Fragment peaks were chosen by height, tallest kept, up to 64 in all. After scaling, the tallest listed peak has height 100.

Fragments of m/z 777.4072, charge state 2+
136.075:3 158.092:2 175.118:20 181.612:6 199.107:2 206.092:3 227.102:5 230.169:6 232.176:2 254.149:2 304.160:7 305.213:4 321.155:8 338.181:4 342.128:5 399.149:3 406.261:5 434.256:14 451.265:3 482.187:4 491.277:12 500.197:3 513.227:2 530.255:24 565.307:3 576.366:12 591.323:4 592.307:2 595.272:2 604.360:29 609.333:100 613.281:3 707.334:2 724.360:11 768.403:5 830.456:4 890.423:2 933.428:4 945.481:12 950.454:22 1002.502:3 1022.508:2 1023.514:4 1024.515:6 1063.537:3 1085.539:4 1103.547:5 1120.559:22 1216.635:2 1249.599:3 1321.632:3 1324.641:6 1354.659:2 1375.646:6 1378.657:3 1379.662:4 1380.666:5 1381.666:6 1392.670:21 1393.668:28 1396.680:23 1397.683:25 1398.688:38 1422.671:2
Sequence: [TMTpro]-EGLPEDGTLYR [firm]
Chemical formula: C62[13C]7H109N15[15N]2O23 | Calculated mass: 1552.8058 Da | Precursor mass error: -3.8 ppm | Matched intensity: 58% | Backbone bonds with an ion: 9 of 10 | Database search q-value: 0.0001 | Species: Homo sapiens | Neutral mass: 1552.800 Da
Peaks accounted for: 609.333 is y5, 604.360 is b3, 1120.559 is y10, 950.454 is y8, 175.118 is y1, 434.256 is b1, 945.481 is b6, 491.277 is b2, 576.366 is a3, 724.360 is y6, 321.155 is y2-NH3, 342.128 is internal-PED, 1103.547 is b8, 227.102 is internal-PE, 768.403 is precursor-H2O^2+, 406.261 is a1, 933.428 is y8-NH3, 1085.539 is b8-H2O, 830.456 is b5, 338.181 is y2, 305.213 is tag ion, 591.323 is y5-H2O, 451.265 is y3, 136.075 is imm(Y), 1063.537 is y9, 613.281 is internal-PEDGTL, 1002.502 is b7, 399.149 is internal-PEDG, 500.197 is internal-PEDGT, 592.307 is y5-NH3, 158.092 is y1-NH3, 1216.635 is b9, 199.107 is internal-PE-CO, 707.334 is y6-NH3

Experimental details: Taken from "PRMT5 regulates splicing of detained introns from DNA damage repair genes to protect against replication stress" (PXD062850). The origin of the sample is Homo sapiens. Proteolysis was carried out with trypsin. Data were collected with HCD fragmentation on Orbitrap Eclipse.